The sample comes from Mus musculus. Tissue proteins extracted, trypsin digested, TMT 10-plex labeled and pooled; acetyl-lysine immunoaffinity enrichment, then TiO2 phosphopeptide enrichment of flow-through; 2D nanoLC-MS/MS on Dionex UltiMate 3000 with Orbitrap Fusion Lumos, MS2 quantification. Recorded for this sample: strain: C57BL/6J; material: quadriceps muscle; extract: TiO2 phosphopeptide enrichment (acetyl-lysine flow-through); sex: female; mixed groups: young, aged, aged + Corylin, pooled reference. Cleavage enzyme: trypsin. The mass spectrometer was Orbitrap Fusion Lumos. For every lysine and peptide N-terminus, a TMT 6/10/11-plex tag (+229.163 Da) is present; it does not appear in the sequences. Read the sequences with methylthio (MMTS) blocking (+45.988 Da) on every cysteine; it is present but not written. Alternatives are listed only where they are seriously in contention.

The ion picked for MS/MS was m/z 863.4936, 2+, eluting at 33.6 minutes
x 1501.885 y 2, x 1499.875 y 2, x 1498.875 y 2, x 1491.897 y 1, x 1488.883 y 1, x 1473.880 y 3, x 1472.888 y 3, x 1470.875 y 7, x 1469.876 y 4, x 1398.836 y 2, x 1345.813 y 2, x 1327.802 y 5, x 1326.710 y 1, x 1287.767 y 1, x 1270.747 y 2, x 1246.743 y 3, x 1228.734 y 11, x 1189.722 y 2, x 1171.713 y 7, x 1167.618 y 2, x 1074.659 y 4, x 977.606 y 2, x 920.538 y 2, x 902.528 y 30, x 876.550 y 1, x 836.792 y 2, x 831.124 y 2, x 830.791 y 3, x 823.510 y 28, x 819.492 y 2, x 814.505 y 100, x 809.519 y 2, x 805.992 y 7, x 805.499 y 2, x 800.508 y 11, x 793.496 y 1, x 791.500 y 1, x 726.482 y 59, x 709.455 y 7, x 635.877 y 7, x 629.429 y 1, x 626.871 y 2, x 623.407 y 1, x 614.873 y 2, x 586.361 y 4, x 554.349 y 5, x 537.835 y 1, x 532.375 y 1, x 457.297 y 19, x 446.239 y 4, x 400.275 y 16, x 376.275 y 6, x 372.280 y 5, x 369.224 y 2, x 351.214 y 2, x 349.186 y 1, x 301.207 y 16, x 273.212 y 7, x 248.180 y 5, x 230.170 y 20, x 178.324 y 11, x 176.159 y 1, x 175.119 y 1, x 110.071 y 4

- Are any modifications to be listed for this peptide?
  Yes. The peptide carries the following: phosphorylation on T8.

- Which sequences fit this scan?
  AVGPPPAT(ph)PPRK
Match probability: 99%
Alternative assignments: none close

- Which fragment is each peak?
  230.170 [cleaved tag]; 273.212 [a1]; 301.207 [b1]; 349.186 [int(GPPP)]; 351.214 [int(PPR)]; 372.280 [a2]; 376.275 [y1]; 400.275 [b2]; 457.297 [b3]; 532.375 [y2]; 537.835 [y8-98^2]; 554.349 [b4]; 586.361 [y9-98^2]; 614.873 [y10-98^2]; 626.871 [b11-98^2]; 629.429 [y3]; 709.455 [y4-17]; 726.482 [y4]; 791.500 [a7]; 809.519 [y5-98]; 814.505 [parent-98^2]; 819.492 [b7]; 902.528 [b8-98]; 977.606 [y7-98]; 1074.659 [y8-98]; 1171.713 [y9-98]; 1228.734 [y10-98]; 1326.710 [y10]; 1327.802 [y11-98]

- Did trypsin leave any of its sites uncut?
  1, after R11.

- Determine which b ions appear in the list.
  b1, b2, b3, b4 and b7.